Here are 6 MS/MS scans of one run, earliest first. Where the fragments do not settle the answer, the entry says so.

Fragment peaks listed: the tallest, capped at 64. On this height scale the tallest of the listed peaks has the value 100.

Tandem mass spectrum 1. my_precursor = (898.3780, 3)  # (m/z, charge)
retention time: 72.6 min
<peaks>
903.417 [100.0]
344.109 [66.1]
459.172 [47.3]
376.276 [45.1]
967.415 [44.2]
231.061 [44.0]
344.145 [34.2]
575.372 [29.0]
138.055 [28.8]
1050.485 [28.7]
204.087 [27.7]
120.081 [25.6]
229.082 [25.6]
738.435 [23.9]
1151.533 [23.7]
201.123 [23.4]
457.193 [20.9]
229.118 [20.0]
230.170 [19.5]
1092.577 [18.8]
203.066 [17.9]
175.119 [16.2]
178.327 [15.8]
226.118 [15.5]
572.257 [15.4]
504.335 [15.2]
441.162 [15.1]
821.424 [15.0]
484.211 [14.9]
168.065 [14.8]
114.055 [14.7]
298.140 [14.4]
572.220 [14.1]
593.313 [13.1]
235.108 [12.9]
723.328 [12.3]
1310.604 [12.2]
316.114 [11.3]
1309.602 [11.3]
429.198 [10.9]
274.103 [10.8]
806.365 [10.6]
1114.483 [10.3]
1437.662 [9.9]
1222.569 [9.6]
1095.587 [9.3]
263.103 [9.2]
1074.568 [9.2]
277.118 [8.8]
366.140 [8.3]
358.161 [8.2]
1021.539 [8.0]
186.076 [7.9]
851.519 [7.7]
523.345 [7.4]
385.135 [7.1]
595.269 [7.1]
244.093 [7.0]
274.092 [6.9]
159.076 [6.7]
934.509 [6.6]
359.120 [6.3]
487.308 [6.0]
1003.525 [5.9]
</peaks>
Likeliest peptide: [+42.0106]-ADDLDFETGDAGASATFPM[+15.9949]QC[+45.9877]SALR (confidence 0.90)
Matched intensity: 52%
Backbone bonds with an ion: 10 of 24
Explained peaks: b(1) at 114.055, immonium F at 120.081, y(1) at 175.119, b(2) at 229.082, internal GDA at 244.093, internal TGD at 274.103, y(5) 2+ at 298.140, a(3) at 316.114, b(3) at 344.109, internal DDL at 344.145, a(4) at 429.198, b(4) at 457.193, internal DDLD at 459.172, y(8) 2+ at 484.211, b(5) at 572.220, y(5) at 595.269, y(6) at 723.328, y(7)-CH4SO at 806.365, y(8)-CH4SO at 903.417, y(8) at 967.415, y(9)-CH4SO at 1050.485, y(9) at 1114.483, y(10)-CH4SO at 1151.533, y(11)-CH4SO at 1222.569, y(12)-CH4SO at 1309.602, y(12)-CH4SO isotope at 1310.604, y(14)-CH4SO at 1437.662

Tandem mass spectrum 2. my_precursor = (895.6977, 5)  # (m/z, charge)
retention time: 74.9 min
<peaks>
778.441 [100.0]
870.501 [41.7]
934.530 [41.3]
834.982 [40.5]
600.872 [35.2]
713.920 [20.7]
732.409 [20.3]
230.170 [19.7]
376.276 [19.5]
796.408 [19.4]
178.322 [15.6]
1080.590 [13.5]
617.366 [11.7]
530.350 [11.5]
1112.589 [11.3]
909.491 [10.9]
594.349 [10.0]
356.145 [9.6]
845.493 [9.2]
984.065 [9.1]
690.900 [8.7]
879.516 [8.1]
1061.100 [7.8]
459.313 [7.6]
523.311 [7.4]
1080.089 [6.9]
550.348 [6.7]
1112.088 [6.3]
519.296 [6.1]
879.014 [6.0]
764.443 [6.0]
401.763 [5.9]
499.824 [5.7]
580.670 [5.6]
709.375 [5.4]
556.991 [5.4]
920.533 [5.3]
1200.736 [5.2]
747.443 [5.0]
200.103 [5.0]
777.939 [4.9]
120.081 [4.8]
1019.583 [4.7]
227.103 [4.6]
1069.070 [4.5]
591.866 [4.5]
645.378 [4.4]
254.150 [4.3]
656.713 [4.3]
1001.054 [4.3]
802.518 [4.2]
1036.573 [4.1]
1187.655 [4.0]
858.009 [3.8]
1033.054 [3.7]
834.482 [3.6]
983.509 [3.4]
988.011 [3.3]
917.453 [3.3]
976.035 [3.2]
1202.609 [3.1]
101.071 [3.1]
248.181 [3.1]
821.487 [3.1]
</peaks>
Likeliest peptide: [+229.1629]-QSK[+229.1629]PVTTPEEIAQVATISANGDK[+229.1629]DIGNIISDAM[+15.9949]K[+229.1629] (confidence 0.98)
Matched intensity: 80%
Backbone bonds with an ion: 20 of 33
Explained peaks: immonium Q at 101.071, internal AQ at 200.103, internal PE at 227.103, intact tag at 230.170, internal PEE at 356.145, y(1) at 376.276, b(3) 2+ at 401.763, y(2)-CH4SO at 459.313, b(5) 2+ at 499.824, y(2) at 523.311, y(3)-CH4SO at 530.350, b(6) 2+ at 550.348, b(7)-H2O 2+ at 591.866, y(3) at 594.349, b(7) 2+ at 600.872, y(4)-CH4SO at 645.378, y(4) at 709.375, b(9) 2+ at 713.920, y(5)-CH4SO at 732.409, b(10) 2+ at 778.441, y(5) at 796.408, b(3) at 802.518, b(11) 2+ at 834.982, y(6)-CH4SO at 845.493, b(12) 2+ at 870.501, y(6) at 909.491, b(13) 2+ at 934.530, y(14) 2+ at 976.035, b(14) 2+ at 984.065, y(15)-CH4SO 2+ at 1001.054, b(15) 2+ at 1019.583, y(15) 2+ at 1033.054, b(16)-H2O 2+ at 1061.100, y(17)-CH4SO 2+ at 1080.089, y(17)-CH4SO 2+ isotope at 1080.590, y(17) 2+ at 1112.088, y(17) 2+ isotope at 1112.589, b(7) at 1200.736

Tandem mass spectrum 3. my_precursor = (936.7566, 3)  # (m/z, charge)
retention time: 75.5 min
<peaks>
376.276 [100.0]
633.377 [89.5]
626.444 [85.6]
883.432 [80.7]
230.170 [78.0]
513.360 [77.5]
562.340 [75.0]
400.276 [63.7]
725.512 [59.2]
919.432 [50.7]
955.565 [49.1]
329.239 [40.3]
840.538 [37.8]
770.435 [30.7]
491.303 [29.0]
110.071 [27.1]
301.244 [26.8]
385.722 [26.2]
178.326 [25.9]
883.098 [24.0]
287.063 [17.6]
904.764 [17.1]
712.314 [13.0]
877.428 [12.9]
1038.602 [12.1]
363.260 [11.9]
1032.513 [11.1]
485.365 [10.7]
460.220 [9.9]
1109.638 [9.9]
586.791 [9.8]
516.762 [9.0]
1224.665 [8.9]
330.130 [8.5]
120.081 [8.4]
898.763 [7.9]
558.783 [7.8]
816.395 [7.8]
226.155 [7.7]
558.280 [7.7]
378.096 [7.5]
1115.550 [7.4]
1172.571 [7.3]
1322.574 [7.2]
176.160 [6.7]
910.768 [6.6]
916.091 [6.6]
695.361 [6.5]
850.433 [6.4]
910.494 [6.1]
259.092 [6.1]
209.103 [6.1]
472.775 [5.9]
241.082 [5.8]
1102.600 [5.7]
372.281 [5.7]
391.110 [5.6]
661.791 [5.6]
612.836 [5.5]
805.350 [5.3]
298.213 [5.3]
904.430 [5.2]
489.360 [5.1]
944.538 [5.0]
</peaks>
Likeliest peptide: [+229.1629]-VAILVDDM[+15.9949]ADTC[+45.9877]GT[+79.9663]IC[+45.9877]HAADK[+229.1629] (confidence 0.98)
Matched intensity: 78%
Backbone bonds with an ion: 15 of 20
Explained peaks: immonium H at 110.071, internal HA at 209.103, intact tag at 230.170, internal C[+45.9877]H at 287.063, internal AIL at 298.213, a(1) at 301.244, b(1) at 329.239, internal VDD at 330.130, a(2) at 372.281, y(1) at 376.276, internal DDM[+15.9949] at 378.096, y(5) 2+ at 385.722, b(2) at 400.276, y(6) 2+ at 460.220, a(3) at 485.365, y(2) at 491.303, b(3) at 513.360, y(7) 2+ at 516.762, y(8)-H3PO4 2+ at 558.280, y(8)-H3PO4 2+ isotope at 558.783, y(3) at 562.340, y(9)-H3PO4 2+ at 586.791, b(4) at 626.444, y(4) at 633.377, b(5) at 725.512, y(5) at 770.435, b(6) at 840.538, y(6) at 919.432, b(7) at 955.565, y(7) at 1032.513, b(8)-CH4SO at 1038.602, b(8) at 1102.600, b(9)-CH4SO at 1109.638, y(8)-H3PO4 at 1115.550, y(9)-H3PO4 at 1172.571, b(10)-CH4SO at 1224.665

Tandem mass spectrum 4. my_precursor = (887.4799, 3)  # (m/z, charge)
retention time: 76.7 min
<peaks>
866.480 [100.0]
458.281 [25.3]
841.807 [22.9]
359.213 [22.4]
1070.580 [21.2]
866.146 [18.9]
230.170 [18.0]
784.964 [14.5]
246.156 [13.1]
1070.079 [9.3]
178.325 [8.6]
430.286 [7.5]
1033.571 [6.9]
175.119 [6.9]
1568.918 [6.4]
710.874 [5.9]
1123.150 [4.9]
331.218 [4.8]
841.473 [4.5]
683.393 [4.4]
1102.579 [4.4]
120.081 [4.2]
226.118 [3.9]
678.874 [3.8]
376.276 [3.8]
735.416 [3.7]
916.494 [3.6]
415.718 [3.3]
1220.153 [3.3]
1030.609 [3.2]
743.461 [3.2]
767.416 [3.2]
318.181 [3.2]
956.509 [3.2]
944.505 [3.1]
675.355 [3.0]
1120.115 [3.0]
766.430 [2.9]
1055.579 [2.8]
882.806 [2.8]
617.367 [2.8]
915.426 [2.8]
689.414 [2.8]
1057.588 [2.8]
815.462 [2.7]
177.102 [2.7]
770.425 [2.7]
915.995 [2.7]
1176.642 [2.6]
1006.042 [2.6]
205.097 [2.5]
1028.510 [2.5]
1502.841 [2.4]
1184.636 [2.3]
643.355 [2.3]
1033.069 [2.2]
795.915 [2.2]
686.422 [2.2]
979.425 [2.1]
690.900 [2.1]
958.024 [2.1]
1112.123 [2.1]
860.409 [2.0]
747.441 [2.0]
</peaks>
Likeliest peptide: [+229.1629]-EVPQM[+15.9949]C[+45.9877]IPGK[+229.1629]IEEVVLEAR (confidence 0.99)
Matched intensity: 36%
Backbone bonds with an ion: 11 of 18
Explained peaks: y(1) at 175.119, intact tag at 230.170, y(2) at 246.156, a(1) at 331.218, b(1) at 359.213, a(2) at 430.286, b(2) at 458.281, b(4) at 683.393, y(6) at 686.422, b(5)-CH4SO at 766.430, y(12) 2+ at 784.964, y(7) at 815.462, p-CH4SO 3+ at 866.146, b(6)-CH4SO at 915.426, y(8) at 944.505, b(6) at 979.425, b(7)-CH4SO at 1028.510, y(9) at 1057.588, y(12) at 1568.918

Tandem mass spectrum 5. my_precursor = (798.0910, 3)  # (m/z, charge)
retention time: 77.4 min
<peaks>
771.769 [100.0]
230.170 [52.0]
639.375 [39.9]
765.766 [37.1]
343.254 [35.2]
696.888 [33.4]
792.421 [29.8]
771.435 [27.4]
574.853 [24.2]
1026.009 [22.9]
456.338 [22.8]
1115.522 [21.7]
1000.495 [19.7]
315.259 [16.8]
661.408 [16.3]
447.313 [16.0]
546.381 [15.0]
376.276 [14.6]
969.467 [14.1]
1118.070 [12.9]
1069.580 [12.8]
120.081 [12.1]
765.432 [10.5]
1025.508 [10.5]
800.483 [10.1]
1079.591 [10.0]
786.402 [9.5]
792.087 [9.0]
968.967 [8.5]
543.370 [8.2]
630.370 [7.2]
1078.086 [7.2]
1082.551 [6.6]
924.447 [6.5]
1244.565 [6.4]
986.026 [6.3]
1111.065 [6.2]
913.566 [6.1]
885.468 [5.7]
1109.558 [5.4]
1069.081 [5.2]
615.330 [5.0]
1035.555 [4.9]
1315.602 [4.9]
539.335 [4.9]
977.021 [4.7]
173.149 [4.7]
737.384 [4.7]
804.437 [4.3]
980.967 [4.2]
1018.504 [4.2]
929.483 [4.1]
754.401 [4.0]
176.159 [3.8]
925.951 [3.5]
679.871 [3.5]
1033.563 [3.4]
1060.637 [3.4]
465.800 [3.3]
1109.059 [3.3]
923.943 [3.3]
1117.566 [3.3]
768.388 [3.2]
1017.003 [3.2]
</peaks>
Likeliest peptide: [+229.1629]-LLSY[+79.9663]VDDEAFIRDVAK[+229.1629] (confidence 0.99)
Matched intensity: 64%
Backbone bonds with an ion: 14 of 15
Explained peaks: immonium F at 120.081, intact tag at 230.170, a(1) at 315.259, b(1) at 343.254, y(1) at 376.276, y(2) at 447.313, b(2) at 456.338, y(6) 2+ at 465.800, y(7) 2+ at 539.335, b(3) at 543.370, y(3) at 546.381, y(8) 2+ at 574.853, y(9)-H2O 2+ at 630.370, y(9) 2+ at 639.375, y(4) at 661.408, y(10) 2+ at 696.888, y(11) 2+ at 754.401, p-H3PO4 3+ at 765.432, b(4)-H2O at 768.388, b(4) at 786.402, p-H2O 3+ at 792.087, p-NH3 3+ at 792.421, y(5)-NH3 at 800.483, b(5) at 885.468, y(6)-NH3 at 913.566, b(13) 2+ at 923.943, b(13) 2+ isotope at 924.447, y(14) 2+ at 968.967, y(14) 2+ isotope at 969.467, b(6) at 1000.495, y(15)-NH3 2+ at 1017.003, y(15) 2+ at 1025.508, y(15) 2+ isotope at 1026.009, y(7)-NH3 at 1060.637, b(7) at 1115.522, b(8) at 1244.565, b(9) at 1315.602

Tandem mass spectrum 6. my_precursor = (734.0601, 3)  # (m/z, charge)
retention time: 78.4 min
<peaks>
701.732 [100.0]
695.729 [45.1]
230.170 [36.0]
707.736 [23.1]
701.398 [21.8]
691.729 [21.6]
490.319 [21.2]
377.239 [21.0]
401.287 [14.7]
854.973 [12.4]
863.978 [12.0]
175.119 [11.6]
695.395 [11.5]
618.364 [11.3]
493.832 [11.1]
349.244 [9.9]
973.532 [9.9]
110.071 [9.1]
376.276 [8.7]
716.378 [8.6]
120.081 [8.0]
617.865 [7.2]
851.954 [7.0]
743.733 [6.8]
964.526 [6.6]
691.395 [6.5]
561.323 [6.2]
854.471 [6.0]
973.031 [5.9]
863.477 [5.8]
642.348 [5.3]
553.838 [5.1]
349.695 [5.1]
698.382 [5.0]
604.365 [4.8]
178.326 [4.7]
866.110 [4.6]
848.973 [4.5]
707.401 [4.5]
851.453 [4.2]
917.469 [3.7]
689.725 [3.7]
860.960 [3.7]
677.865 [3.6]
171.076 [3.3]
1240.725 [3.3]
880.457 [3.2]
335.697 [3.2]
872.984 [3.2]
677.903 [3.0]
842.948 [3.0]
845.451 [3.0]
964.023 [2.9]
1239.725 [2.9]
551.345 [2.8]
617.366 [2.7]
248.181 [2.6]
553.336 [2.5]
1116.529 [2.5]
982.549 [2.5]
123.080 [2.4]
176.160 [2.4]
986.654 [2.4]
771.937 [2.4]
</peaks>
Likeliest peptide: [+229.1629]-FPSHFSS[+79.9663]DLK[+229.1629]DLLR (confidence 0.55) / [+229.1629]-FPSHFS[+79.9663]SDLK[+229.1629]DLLR (confidence 0.45)
Explained peaks (first sequence): immonium H at 110.071, immonium F at 120.081, y(1) at 175.119, intact tag at 230.170, a(1) at 349.244, b(4) 2+ at 349.695, b(1) at 377.239, y(3) at 401.287, y(6) 2+ at 493.832, y(7) 2+ at 551.345, b(3) at 561.323, b(4) at 698.382, p-H3PO4 3+ at 701.398, b(5) at 845.451, b(11)-H3PO4 2+ at 851.453, b(11)-H3PO4 2+ isotope at 851.954, y(13)-H3PO4 2+ at 863.477, y(13)-H3PO4 2+ isotope at 863.978, y(6) at 986.654, b(8)-H3PO4 at 1116.529

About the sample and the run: Sample from Mus musculus. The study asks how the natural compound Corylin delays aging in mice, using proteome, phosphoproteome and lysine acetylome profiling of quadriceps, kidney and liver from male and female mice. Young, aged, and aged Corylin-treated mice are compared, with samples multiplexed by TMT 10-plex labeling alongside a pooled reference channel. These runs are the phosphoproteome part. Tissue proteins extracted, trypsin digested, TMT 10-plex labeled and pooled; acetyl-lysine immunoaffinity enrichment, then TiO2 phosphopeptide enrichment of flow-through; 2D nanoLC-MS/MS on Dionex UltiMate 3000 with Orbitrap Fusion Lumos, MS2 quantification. Sample conditions: strain: C57BL/6J; material: quadriceps muscle; extract: TiO2 phosphopeptide enrichment (acetyl-lysine flow-through); sex: male; mixed groups: young, aged, aged + Corylin, pooled reference. Protein cleavage by trypsin. MS used: Orbitrap Fusion Lumos.